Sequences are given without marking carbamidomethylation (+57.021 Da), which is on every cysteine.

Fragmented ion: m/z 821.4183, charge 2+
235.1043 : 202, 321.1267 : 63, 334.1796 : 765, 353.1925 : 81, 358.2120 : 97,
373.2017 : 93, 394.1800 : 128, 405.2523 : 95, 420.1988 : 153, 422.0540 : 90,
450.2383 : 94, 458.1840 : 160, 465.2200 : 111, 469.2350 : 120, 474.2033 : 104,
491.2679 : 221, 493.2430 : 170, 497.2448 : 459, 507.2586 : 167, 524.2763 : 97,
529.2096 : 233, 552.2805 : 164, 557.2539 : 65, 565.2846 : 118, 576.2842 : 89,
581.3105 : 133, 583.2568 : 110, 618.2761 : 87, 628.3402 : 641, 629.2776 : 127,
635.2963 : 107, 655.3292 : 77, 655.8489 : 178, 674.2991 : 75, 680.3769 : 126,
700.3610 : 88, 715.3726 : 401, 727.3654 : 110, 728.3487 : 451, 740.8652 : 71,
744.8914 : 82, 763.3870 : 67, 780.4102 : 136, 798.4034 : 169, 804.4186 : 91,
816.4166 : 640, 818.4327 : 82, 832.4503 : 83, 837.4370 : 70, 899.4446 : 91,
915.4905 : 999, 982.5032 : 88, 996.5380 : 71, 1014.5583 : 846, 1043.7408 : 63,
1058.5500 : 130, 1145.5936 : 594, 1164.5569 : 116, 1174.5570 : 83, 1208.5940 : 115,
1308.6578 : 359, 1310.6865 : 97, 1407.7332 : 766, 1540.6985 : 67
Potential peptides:
1. YAVYMVVTSHGVSTK (confidence 99%)
Modifications: none
Calculated monoisotopic mass: 1640.8232 Da
Matched intensity: 57%
Organism: Homo sapiens
Precursor neutral mass: 1640.822 Da
Order not shown by the fragments: Y1-A2, V12-K15
Labelled peaks: 628.3402: y6; 715.3726: y7; 816.4166: y8; 915.4905: y9; 1014.5583: y10; 1145.5936: y11; 1308.6578: y12; 1407.7332: y13; 235.1043: b2; 334.1796: b3; 497.2448: b4; 576.2842: b10++; 1208.5940: b11; 798.4034: y8-H2O; 996.5380: y10-H2O; 394.1800: internal-VYM; 465.2200: internal-AVYM

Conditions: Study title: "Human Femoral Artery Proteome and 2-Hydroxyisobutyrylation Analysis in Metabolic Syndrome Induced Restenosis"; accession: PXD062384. The origin of the sample is Homo sapiens. Peptides were produced with trypsin as the protease. MS/MS acquired on timsTOF Pro. The peak lists were processed by MaxQuant, which moves fragments of known charge to their 1+ m/z.